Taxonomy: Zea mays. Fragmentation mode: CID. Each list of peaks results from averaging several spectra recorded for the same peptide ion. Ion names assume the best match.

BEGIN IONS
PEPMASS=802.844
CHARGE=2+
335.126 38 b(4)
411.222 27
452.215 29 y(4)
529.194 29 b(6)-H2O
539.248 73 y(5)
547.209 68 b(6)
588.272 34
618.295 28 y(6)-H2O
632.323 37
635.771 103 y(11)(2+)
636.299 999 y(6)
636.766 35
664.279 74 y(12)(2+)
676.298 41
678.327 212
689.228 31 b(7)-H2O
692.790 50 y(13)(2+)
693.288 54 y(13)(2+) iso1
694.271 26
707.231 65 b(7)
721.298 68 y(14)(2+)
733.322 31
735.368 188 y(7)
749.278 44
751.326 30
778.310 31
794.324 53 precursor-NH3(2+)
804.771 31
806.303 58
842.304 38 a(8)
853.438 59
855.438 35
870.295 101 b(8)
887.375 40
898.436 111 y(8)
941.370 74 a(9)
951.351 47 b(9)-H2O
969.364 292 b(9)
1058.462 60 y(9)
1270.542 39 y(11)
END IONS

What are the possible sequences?
YGGGPDC[Carbamidomethyl]YVPSGYGR - almost certain

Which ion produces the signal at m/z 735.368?
m/z 735.368 is due to y(7), that is, the last 7 residues (VPSGYGR), charge 1+.